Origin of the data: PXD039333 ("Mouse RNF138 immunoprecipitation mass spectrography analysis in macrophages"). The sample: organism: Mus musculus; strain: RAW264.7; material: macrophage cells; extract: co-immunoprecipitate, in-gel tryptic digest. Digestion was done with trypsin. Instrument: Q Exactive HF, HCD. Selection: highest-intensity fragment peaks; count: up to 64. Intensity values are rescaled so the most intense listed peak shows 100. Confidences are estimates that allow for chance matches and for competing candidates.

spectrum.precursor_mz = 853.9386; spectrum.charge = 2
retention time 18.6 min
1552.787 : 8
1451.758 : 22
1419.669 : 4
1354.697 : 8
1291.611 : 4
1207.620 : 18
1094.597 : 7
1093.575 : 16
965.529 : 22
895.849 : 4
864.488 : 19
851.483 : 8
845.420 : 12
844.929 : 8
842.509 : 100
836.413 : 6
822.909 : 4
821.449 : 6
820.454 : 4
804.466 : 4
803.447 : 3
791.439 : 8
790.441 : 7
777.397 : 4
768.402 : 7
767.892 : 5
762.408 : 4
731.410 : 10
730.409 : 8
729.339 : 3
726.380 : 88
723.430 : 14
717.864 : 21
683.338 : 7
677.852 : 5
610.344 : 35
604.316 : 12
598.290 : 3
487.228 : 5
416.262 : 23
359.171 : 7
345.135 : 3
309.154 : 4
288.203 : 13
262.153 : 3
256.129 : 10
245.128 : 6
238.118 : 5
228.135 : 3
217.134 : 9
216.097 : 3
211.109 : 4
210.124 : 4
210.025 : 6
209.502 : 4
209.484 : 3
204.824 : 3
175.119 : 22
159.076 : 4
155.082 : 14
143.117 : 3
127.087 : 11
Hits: {"GPTPFNQNQLH[Carbamidomethyl]QLR": "90%"}
Formula: C74H115N25O22
Calculated mass: 1705.8649 Da
Precursor mass error: -1.3 ppm
Matched intensity: 65%
Bonds covered: 12 of 13
Measured neutral mass: 1705.863 Da
Stretches of unproven order: G1-P2
Ions assigned: a2 127.087; b2 155.082; y1 175.119; int. PF-CO 217.134; a3 228.135; b3-H2O 238.118; int. PF 245.128; b3 256.129; y2 288.203; int. PFN 359.171; y3 416.262; int. PFNQ 487.228; y9^2+ 604.316; y4 610.344; y10^2+ 677.852; y11-NH3^2+ 717.864; y5 723.430; y11^2+ 726.380; int. PFNQNQ 729.339; y12-H2O^2+ 767.892; y12-H2O^2+ isotope 768.402; p-H2O^2+ 844.929; p-NH3^2+ 845.420; y6 851.483; y7 965.529; y8 1093.575; y8 isotope 1094.597; y9 1207.620; b11 1291.611; y10 1354.697; b12 1419.669; y11 1451.758; y12 1552.787